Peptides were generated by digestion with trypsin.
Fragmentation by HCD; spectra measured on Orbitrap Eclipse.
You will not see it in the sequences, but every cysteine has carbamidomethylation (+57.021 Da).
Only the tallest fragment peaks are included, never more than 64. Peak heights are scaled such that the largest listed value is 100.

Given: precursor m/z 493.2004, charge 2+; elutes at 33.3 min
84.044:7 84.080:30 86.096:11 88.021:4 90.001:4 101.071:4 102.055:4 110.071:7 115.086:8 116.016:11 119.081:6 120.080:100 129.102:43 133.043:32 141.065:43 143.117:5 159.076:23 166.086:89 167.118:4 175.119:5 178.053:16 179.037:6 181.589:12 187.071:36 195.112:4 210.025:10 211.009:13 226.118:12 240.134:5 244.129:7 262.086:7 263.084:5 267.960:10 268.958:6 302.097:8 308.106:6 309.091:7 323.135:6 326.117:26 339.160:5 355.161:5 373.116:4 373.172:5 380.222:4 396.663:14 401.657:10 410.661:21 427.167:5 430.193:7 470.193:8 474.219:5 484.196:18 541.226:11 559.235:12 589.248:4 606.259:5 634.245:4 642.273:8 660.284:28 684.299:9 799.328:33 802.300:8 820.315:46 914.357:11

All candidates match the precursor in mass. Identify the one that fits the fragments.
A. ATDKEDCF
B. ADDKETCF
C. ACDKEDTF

The answer is B.

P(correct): 0.99
Peak identities: 84.044: immonium E-H2O; 84.080: immonium K-NH3; 102.055: immonium E; 120.080: immonium F; 133.043: immonium C(cam); 159.076: a2; 166.086: y1; 187.071: b2; 244.129: DK internal; 262.086: TC internal; 302.097: b3; 308.106: y2-H2O; 326.117: y2; 355.161: DKE-H2O internal; 373.172: DKE internal; 401.657: b7-H2O²⁺; 410.661: b7²⁺; 427.167: y3; 430.193: b4; 474.219: DKET internal; 484.196: prec-H2O²⁺; 541.226: b5-H2O; 559.235: b5; 642.273: b6-H2O; 660.284: b6; 684.299: y5; 799.328: y6; 802.300: b7-H2O; 820.315: b7; 914.357: y7